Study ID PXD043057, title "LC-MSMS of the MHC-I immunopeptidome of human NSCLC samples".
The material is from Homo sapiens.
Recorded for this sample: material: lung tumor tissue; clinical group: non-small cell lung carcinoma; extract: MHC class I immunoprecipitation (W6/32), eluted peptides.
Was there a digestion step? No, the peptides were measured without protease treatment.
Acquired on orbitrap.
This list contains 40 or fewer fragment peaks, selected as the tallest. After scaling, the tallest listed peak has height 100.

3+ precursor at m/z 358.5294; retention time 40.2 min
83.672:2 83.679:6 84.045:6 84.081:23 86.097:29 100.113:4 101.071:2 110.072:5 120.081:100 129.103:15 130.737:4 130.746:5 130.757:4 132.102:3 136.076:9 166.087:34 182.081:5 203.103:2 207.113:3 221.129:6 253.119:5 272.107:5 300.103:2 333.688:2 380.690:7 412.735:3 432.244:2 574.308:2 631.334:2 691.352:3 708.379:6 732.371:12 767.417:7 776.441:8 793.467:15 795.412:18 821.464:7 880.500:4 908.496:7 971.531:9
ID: KQKHGEISF, 90%
Modified residues: none | Precursor error: -0.2 ppm | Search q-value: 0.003 | From protein: A-kinase anchor protein 9 (AKAP9, Q99996) | Location: 967-975 | Neutral mass: 1072.566 Da | Order not shown by the fragments: K1-E6
Matched peaks: y1 at 166.087 | y2 at 253.119 | b6 at 708.379 | b7 at 821.464 | b8 at 908.496 | b6-NH3 at 691.352 | a7 at 793.467 | a8 at 880.500 | imm(E-H2O) at 84.045 | imm(K-NH3) at 84.081 | imm(L/I) at 86.097 | imm(Q) at 101.071 | imm(H) at 110.072 | imm(F) at 120.081